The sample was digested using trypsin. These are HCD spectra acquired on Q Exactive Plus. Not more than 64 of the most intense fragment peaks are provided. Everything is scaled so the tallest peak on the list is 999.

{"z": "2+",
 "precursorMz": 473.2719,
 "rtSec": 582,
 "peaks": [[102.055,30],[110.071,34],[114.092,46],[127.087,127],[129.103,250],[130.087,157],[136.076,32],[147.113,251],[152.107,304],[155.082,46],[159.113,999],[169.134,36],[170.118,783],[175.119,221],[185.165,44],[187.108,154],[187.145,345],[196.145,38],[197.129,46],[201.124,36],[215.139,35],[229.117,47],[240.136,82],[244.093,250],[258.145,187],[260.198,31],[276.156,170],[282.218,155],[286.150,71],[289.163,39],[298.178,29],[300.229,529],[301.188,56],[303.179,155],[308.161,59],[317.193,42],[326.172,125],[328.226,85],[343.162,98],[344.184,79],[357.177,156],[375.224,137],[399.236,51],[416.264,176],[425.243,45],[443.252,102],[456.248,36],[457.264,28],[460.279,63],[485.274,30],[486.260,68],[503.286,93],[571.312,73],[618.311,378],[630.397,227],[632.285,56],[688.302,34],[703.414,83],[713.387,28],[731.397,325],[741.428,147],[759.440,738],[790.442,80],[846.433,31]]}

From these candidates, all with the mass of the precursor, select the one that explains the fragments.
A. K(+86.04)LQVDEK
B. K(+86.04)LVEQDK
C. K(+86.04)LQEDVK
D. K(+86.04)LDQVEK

Best fit: D

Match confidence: 0.90
Assignments:
mz,ion
147.113,y1
276.156,y2
375.224,y3
503.286,y4
618.311,y5
731.397,y6
328.226,b2
443.252,b3
571.312,b4
129.103,y1-H2O
130.087,y1-NH3
258.145,y2-H2O
485.274,y4-H2O
486.260,y4-NH3
713.387,y6-H2O
425.243,b3-H2O
187.145,a1
300.229,a2
343.162,internal-DQV
357.177,internal-LDQ
456.248,internal-LDQV
102.055,E immonium